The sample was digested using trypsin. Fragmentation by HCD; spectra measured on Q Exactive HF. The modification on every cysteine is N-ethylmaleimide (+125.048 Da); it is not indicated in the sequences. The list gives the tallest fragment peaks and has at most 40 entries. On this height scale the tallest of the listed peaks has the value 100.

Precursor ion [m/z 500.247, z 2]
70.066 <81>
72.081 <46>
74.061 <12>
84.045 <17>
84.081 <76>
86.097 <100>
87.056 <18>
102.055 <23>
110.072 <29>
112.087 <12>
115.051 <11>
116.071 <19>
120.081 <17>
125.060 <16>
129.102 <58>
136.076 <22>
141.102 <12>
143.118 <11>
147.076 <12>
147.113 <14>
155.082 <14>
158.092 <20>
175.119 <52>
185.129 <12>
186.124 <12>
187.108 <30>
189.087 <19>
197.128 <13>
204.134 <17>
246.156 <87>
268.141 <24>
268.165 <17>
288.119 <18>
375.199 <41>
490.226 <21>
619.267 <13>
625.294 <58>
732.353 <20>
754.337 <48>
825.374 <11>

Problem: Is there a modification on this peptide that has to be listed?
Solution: Yes. The peptide carries the following: cyclisation to pyroglutamate on the N-terminus.

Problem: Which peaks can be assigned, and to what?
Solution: 175.119 (y1 +R), 246.156 (y2 +A), 375.199 (y3 +E), 490.226 (y4 +D), 619.267 (y5 +E), 732.353 (y6 +L), 268.141 (b2 +[-17.0265]-QR), 625.294 (b5 +LED), 754.337 (b6 +E), 825.374 (b7 +A), 158.092 (y1-NH3), 84.045 (a1), 86.097 (imm L/I), 102.055 (imm E), 112.087 (imm R-NH3)

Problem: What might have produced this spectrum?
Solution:
1. [-17.0265]-QRLEDEAR (secure, 99%)

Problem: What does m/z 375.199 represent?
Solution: For m/z 375.199, the assignment is y3: the last 3 residues (EAR), charge 1+.

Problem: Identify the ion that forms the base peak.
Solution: For m/z 86.097, the assignment is imm L/I: the immonium ion of leucine or isoleucine.

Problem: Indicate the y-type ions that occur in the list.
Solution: y1, y2, y3, y4, y5 and y6.

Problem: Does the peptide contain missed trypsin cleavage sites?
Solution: 1 (after R2).